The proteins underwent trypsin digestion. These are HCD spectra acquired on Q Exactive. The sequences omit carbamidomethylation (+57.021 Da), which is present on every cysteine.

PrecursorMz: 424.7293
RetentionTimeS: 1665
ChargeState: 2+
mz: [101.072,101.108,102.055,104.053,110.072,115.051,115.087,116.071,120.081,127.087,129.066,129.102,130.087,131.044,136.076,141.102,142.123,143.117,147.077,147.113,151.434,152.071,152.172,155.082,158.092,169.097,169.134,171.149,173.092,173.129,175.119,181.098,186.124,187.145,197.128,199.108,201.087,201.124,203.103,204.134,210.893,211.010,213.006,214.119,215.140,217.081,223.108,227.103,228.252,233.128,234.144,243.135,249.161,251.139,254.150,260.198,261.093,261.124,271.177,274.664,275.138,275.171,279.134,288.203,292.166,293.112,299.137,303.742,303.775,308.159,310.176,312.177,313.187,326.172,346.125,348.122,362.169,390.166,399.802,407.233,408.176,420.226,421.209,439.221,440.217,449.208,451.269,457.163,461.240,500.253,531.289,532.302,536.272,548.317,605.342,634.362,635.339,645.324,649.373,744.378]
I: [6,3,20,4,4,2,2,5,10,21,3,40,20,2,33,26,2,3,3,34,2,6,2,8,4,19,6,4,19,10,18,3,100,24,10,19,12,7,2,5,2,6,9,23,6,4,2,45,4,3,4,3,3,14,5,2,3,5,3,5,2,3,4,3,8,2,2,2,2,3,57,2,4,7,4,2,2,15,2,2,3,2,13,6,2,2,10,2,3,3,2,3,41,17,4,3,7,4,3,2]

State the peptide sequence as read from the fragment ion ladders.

At charge 2+, a precursor m/z of 424.7293 gives a neutral mass of 847.444 Da.

From a start of water plus a proton (19.018), the y ions read from the C-terminal end:
y1 147.113: +128.095 = K
y2 310.176: +163.063 = Y
y3 439.221: +129.045 = E
y4 536.272: +97.051 = P
y5 635.339: +99.067 = V
Last y ion to whole peptide (MH+): 213.11 = a gap that could be G + R, or N + V

b series, reading in from the N-terminus, initial value a proton (1.007):
b2 214.119: +213.112 = a gap that could be G + R, or N + V
b3 313.187: +99.068 = V

The steps fix [gap 213.112]VPEYK, where a mass stands for residues that they leave open.

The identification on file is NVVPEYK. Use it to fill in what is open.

The gap of 213.112 is NV, calculated 213.111.
Calculated mass 847.444 Da; observed 847.444 Da.

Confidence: firm, 98%
Peaks accounted for:
m/z 101.108: imm K
m/z 102.055: imm E
m/z 129.102: y1-H2O
m/z 130.087: y1-NH3
m/z 136.076: imm Y
m/z 147.113: y1
m/z 186.124: a2
m/z 214.119: b2
m/z 292.166: y2-H2O
m/z 308.159: internal-VPE-H2O
m/z 310.176: y2
m/z 313.187: b3
m/z 326.172: internal-VPE
m/z 390.166: internal-PEY
m/z 421.209: y3-H2O
m/z 439.221: y3
m/z 536.272: y4
m/z 635.339: y5